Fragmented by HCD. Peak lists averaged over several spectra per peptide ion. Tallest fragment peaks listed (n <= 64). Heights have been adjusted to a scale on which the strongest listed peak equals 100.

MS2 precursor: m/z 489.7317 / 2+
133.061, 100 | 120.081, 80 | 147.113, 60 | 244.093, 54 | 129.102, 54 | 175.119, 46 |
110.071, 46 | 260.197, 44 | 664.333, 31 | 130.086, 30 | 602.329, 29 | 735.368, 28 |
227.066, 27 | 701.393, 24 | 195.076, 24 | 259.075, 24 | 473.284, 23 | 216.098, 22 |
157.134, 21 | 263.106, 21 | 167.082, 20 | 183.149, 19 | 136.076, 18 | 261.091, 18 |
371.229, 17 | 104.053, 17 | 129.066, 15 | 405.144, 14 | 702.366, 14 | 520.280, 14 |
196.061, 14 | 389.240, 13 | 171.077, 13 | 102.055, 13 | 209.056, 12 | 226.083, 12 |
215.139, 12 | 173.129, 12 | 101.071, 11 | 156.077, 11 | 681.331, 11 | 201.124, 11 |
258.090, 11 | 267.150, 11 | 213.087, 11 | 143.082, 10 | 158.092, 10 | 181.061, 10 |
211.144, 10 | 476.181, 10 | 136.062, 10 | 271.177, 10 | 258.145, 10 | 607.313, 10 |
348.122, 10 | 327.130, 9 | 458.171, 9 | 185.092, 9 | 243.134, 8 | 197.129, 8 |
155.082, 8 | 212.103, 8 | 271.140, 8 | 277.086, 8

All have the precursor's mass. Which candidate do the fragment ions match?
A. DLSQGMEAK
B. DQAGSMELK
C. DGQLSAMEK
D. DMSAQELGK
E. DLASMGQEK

Selected: B, DQAGSMELK.

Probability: 0.99
Peak labels: 101.071 is immonium Q; 102.055 is immonium E; 104.053 is immonium M; 129.102 is y1-H2O+; 130.086 is y1-NH3+; 147.113 is y1+; 216.098 is a2+; 226.083 is b2-H2O+; 227.066 is b2-NH3+; 244.093 is b2+; 260.197 is y2+; 348.122 is internal-SME; 371.229 is y3-H2O+; 389.240 is y3+; 405.144 is internal-GSME; 520.280 is y4+; 607.313 is y5+; 664.333 is y6+; 735.368 is y7+